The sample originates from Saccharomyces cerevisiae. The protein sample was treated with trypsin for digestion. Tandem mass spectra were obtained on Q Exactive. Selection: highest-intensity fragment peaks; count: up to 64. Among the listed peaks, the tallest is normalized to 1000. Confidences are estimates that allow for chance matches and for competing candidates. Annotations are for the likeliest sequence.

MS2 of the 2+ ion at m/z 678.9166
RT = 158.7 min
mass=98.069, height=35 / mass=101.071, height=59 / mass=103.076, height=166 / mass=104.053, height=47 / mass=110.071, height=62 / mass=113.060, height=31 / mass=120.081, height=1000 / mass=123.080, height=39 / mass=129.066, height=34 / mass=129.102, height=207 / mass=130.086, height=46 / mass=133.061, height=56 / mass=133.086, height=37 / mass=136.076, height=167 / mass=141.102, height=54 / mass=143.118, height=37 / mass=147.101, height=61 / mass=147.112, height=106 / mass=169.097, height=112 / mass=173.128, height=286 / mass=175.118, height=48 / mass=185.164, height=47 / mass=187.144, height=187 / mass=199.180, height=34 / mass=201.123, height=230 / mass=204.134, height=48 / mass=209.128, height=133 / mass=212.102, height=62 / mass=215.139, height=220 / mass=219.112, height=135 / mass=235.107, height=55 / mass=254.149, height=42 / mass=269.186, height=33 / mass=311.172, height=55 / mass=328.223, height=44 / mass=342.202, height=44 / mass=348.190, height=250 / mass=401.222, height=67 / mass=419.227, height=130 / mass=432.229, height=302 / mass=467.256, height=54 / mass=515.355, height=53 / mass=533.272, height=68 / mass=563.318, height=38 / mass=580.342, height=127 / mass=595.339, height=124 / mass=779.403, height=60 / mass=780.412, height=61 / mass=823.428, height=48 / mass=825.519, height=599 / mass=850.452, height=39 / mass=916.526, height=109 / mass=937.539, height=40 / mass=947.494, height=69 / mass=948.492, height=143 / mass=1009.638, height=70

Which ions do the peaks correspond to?
mz,ion
120.08,imm. F
129.10,y1-18
130.09,y1-17
147.11,y1
173.13,a2
201.12,b2
212.10,internal-PN
219.11,internal-FA
311.17,internal-PNV
348.19,b3
401.22,b4-18
419.23,b4
467.26,internal-PNVGV
515.36,y5
580.34,internal-PNVGVL
825.52,y8
1009.64,y10

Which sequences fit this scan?
SLFALPNVGVLVK
Estimated confidence: firm